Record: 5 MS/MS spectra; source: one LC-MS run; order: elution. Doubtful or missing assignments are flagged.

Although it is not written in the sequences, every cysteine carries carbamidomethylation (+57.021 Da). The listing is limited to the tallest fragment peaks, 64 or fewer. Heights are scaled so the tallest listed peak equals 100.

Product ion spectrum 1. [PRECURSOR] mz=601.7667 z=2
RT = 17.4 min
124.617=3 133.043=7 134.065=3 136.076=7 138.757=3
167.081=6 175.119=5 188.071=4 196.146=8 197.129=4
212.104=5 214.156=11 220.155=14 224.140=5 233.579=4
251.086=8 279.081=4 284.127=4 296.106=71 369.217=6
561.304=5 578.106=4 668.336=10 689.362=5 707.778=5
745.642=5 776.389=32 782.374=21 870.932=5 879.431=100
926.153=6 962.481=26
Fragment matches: 175.12 -> y1 +R; 668.34 -> y6; 782.37 -> y7 +N; 879.43 -> y8 +P; 133.04 -> a1; 296.11 -> a2; 212.10 -> int(PN); 136.08 -> immonium Y
Call: CYPNSSGVYR (fair, 80%); alternatively other (speculative, 20%)

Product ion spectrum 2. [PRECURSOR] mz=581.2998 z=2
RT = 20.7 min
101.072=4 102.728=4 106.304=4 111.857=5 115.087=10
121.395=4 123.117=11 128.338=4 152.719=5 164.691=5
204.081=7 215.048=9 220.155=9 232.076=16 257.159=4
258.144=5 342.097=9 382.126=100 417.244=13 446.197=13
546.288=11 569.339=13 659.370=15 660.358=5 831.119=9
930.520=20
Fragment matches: 417.24 -> y4; 546.29 -> y5 +E; 659.37 -> y6 +L; 930.52 -> y9 +GTI; 232.08 -> b2 +AC; 257.16 -> y2-H2O; 258.14 -> y2-NH3; 204.08 -> a2; 101.07 -> immonium Q
Call: ACGTILEAAQK (good, 90%)
Modified residues: only the fixed ones | Elemental formula: C48H84N14O17S | Calculated monoisotopic mass: 1160.5860 Da | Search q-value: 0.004

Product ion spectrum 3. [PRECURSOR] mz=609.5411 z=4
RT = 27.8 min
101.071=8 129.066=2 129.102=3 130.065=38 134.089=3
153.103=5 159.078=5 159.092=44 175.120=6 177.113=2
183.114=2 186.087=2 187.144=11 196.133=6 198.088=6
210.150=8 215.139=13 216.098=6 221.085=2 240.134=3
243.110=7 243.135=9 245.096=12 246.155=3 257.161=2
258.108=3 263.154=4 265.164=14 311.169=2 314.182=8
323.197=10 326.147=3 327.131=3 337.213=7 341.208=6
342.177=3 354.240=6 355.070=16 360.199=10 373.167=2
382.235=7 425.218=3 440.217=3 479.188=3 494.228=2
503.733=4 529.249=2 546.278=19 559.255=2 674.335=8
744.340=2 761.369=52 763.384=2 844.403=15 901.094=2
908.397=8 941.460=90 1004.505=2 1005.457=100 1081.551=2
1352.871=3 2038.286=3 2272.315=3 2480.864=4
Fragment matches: 175.12 -> y1 +R; 246.16 -> y2 +A; 360.20 -> y3 +N; 546.28 -> y4 +W; 674.34 -> y5 +Q; 761.37 -> y6 +S; 908.40 -> y7 +M[+15.9949]; 1005.46 -> y8 +P; 243.14 -> b2 +IE; 529.25 -> y4-NH3; 744.34 -> y6-NH3; 844.40 -> y7-CH4SO; 941.46 -> y8-CH4SO; 494.23 -> y8-H2O^2; 440.22 -> b4-H2O; 215.14 -> a2; 129.07 -> int(GA); 159.08 -> int(SA); 186.09 -> int(NA); 198.09 -> int(QS-H2O); 216.10 -> int(QS); 243.11 -> int(NGA); 245.10 -> int(PM[+15.9949]); 258.11 -> int(EQ); 311.17 -> int(GGVP); 101.07 -> immonium Q; 159.09 -> immonium W
Call: IEQSLGSAWNGAGGVPM[+15.9949]SQWNAR with an M+3 precursor (tentative, 50%); alternatively IEQSLGSAWN[+0.9840]GAGGVPM[+15.9949]SQWNAR with an M+2 precursor (tentative, 40%)
The extra dalton could be deamidation or an isotope peak.

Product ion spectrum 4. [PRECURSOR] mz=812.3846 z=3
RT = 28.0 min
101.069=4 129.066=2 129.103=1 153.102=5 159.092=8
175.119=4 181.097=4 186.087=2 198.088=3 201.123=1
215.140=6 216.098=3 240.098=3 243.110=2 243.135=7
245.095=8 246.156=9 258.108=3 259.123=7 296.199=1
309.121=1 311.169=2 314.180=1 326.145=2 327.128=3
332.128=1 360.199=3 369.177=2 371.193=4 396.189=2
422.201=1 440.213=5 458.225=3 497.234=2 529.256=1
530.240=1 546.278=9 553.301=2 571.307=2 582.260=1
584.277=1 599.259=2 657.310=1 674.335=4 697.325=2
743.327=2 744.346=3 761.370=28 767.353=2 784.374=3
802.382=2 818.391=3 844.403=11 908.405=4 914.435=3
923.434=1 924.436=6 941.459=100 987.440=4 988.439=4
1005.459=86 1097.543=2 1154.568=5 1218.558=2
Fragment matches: 175.12 -> y1 +R; 246.16 -> y2 +A; 360.20 -> y3 +N; 546.28 -> y4 +W; 674.34 -> y5 +Q; 761.37 -> y6 +S; 908.41 -> y7 +M[+15.9949]; 1005.46 -> y8 +P; 1218.56 -> y11 +GGV; 243.14 -> b2 +IE; 371.19 -> b3 +Q; 458.23 -> b4 +S; 571.31 -> b5 +L; 529.26 -> y4-NH3; 657.31 -> y5-NH3; 744.35 -> y6-NH3; 844.40 -> y7-CH4SO; 941.46 -> y8-CH4SO; 987.44 -> y8-H2O; 1097.54 -> y10-CH4SO; 1154.57 -> y11-CH4SO; 440.21 -> b4-H2O; 553.30 -> b5-H2O; 215.14 -> a2; 129.07 -> int(GA); 186.09 -> int(NA); 198.09 -> int(QS-H2O); 201.12 -> int(SL); 216.10 -> int(QS); 240.10 -> int(EQ-H2O); 243.11 -> int(GAGG); 245.10 -> int(PM[+15.9949]); 258.11 -> int(EQ); 311.17 -> int(GGVP); 332.13 -> int(PM[+15.9949]S); 159.09 -> immonium W; 988.44 -> y8-H2O iso1
Call: IEQSLGSAWN[+0.9840]GAGGVPM[+15.9949]SQWNAR with an M+2 precursor (fair, 80%); alternatively IEQSLGSAWNGAGGVPM[+15.9949]SQWNAR with an M+3 precursor (speculative, 10%)
The extra dalton could be deamidation or an isotope peak.

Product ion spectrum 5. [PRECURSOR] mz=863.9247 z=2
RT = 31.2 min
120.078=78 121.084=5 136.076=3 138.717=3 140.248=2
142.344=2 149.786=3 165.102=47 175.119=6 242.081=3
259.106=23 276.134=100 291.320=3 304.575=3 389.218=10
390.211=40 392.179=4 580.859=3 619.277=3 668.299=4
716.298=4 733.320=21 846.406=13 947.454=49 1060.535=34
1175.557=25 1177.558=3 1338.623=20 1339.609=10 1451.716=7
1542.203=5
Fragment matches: 175.12 -> y1 +R; 390.21 -> y4 +GAS; 619.28 -> y6 +NN[+0.9840]; 733.32 -> y7 +N; 846.41 -> y8 +L; 947.45 -> y9 +T; 1060.54 -> y10 +I; 1175.56 -> y11 +D; 1338.62 -> y12 +Y; 1451.72 -> y13 +I; 276.13 -> b2 +FQ; 389.22 -> b3 +I; 716.30 -> y7-NH3; 259.11 -> b2-NH3; 392.18 -> int(IYD); 120.08 -> immonium F; 136.08 -> immonium Y
Call: FQIYDITLNNN[+0.9840]GASR (firm, 98%)
Modified residues: deamidation on N11 | Elemental formula: C75H115N21O26 | Calculated monoisotopic mass: 1725.8322 Da

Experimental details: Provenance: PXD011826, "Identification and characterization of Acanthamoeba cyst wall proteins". Material from Acanthamoeba castellanii str. Neff was analysed. Cysts bead-beaten, cyst walls purified on Percoll gradient and membrane filtration, reduced, alkylated, trypsin or chymotrypsin digestion; C18 nanoUPLC, 2-40% ACN gradient 40 or 90 min, Q Exactive or Q Exactive HF, data-dependent. Experimental condition: strain: Neff; material: purified mature cyst walls. The digestion used trypsin.